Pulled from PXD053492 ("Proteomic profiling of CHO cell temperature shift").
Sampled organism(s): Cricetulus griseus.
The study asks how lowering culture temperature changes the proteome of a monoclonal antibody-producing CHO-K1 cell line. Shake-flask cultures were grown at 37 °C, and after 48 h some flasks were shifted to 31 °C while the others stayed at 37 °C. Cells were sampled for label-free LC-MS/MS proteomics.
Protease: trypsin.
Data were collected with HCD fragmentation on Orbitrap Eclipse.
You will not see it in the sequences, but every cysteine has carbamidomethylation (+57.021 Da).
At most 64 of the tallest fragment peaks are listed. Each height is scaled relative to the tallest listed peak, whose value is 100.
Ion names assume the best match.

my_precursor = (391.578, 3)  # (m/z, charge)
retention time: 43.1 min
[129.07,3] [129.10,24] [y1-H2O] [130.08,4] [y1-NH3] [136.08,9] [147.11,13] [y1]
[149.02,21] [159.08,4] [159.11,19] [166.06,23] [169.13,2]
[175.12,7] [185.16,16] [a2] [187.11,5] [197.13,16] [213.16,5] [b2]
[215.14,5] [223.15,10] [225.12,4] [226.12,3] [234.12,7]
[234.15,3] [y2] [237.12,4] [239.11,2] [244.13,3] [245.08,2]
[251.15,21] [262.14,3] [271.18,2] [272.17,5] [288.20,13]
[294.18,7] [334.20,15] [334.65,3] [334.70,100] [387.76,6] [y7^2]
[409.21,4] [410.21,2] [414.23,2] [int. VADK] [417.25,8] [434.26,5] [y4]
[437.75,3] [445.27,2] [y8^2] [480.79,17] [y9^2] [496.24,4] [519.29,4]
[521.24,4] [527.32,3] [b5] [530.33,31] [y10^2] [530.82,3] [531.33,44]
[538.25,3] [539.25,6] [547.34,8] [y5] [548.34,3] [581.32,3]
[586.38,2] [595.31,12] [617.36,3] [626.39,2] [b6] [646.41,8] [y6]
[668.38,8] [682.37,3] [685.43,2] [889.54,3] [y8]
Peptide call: LVADKVIVTSK, firm
Chemical formula: C53H97N13O16
Intensity explained: 26%
Backbone bonds with an ion: 9 of 10
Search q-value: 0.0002
Species: Cricetulus griseus
Termini: one end was not made by the enzyme